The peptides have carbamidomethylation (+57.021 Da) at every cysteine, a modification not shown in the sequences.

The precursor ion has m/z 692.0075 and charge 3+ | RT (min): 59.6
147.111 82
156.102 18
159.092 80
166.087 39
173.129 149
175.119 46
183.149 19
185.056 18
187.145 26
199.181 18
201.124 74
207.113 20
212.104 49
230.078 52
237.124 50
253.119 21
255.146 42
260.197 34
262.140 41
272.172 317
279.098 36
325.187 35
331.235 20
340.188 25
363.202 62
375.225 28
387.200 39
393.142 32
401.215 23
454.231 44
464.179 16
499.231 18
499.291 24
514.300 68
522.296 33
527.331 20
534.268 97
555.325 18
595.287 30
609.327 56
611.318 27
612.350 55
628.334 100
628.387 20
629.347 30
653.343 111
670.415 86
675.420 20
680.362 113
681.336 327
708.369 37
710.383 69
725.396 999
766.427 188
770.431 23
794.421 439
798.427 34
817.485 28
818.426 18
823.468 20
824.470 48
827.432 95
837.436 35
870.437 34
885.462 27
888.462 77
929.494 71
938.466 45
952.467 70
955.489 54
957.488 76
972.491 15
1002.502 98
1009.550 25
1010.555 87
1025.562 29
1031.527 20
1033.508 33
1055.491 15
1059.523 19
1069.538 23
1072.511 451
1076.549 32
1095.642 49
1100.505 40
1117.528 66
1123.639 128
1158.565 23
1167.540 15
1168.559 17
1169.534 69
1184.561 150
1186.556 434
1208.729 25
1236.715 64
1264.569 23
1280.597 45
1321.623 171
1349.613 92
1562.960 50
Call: RTEFFLYDNYPNLEPR 0.99
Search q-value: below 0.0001
Protein: Aspartate--ammonia ligase (asnA, A0AAE6IU00)
Residues: 156-171
Neutral mass: 2073.001 Da
Marked peaks:
y6: 725.396
b8: 1072.511
b6: 794.421
b9: 1186.556
b5: 681.336
y2: 272.172
a6: 766.427
a10: 1321.623
a5: 653.343
y8: 1002.502
b4: 534.268
b10: 1349.613
y7: 888.462
b7: 957.488
a7: 929.494
b9-NH3: 1169.534
y4: 514.300
y9: 1117.528
y6²⁺: 363.202
internal-DN: 230.078
internal-PN: 212.104
y1: 175.119
y10: 1280.597
internal-PNLE: 454.231
y2-NH3: 255.146
y9-NH3: 1100.505
b3: 387.200
y6-NH3: 708.369
internal-YD: 279.098
internal-PNL: 325.187
internal-YDN: 393.142
y5-NH3: 611.318
internal-LEP: 340.188
y3: 401.215
a9: 1158.565
b8-NH3: 1055.491
Likely co-fragmented peptide: GVDKVIIAGGDVDTFEEAIK, 3+, precursor 692.70. Ions: y2 260.197, y3 331.235, b5 499.291, y7 837.436, y8 952.467, b11 1025.562

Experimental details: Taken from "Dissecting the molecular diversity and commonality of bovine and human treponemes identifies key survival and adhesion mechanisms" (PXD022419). Peptides were produced with trypsin as the protease. Spectra from Q Exactive.